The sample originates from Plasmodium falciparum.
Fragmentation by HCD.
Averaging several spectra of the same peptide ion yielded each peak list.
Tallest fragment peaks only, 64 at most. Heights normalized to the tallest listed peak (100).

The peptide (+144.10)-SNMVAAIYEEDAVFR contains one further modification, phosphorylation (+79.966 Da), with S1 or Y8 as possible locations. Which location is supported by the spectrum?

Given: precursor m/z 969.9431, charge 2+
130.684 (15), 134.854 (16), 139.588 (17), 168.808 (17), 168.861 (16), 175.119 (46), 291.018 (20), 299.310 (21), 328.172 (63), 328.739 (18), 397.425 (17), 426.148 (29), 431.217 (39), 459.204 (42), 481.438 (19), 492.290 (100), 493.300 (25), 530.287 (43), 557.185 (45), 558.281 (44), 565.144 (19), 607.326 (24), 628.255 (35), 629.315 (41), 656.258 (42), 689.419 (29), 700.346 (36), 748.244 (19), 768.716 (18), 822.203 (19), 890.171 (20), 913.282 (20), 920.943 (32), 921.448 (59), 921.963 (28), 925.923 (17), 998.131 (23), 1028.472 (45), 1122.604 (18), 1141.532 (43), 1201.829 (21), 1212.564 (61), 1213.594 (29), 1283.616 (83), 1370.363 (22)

S1 bears the modification, and the peptide is (+144.10)-S(+79.97)NMVAAIYEEDAVFR. A modification at S1 accounts for b3 at 557.185, y10 at 1212.564 and y11 at 1283.616, whereas one at Y8 does not.

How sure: high
Assignments: 175.12 -> y1, 328.17 -> b2-H3PO4, 426.15 -> b2, 459.20 -> b3-H3PO4, 492.29 -> y4, 493.30 -> y4 M+1, 557.19 -> b3, 558.28 -> b4-H3PO4, 607.33 -> y5, 628.26 -> a4, 629.32 -> b5-H3PO4, 656.26 -> b4, 700.35 -> b6-H3PO4, 920.94 -> precursor-H3PO4++, 921.45 -> precursor-H3PO4++ M+1, 921.96 -> precursor-H3PO4++ M+2, 1028.47 -> y8, 1141.53 -> y9, 1212.56 -> y10, 1283.62 -> y11